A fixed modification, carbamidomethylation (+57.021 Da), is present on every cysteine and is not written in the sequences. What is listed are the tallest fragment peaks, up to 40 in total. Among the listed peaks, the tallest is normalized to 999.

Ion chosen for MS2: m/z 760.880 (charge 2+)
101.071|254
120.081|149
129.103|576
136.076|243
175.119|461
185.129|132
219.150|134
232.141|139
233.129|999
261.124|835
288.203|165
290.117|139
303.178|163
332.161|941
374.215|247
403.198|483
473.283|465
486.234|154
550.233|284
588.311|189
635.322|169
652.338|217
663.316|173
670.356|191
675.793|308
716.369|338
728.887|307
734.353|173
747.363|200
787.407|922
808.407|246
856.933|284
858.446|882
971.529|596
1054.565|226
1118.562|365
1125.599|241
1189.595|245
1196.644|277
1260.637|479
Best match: PYAAM(+15.99)LAAQDVAQR [0.99]
Elemental formula: C65H105N19O21S | Calculated monoisotopic mass: 1519.7453 Da | Backbone bonds with an ion: 12 of 13 | Neutral mass: 1519.745 Da
Labelled peaks:
immonium Q	101.07
immonium Y	136.08
y1	175.12
int LA	185.13
a2	233.13
b2	261.12
int AAM(+15.99)	290.12
y2	303.18
b3	332.16
y3	374.22
b4	403.20
y4	473.28
b5-CH4SO	486.23
b5	550.23
y5	588.31
a6	635.32
b6	663.32
b7-CH4SO	670.36
y6	716.37
b7	734.35
y7	787.41
y8	858.45
y9	971.53
y10-CH4SO	1054.57
y10	1118.56
y11-CH4SO	1125.60
y11	1189.60
y12-CH4SO	1196.64
y12	1260.64

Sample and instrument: The sample was sourced from Homo sapiens. Sample conditions: strain: K562; material: nuclear fraction; extract: total protein; method: nanoLC-MS/MS Q Exactive Plus, data-dependent. Fragmentation by HCD.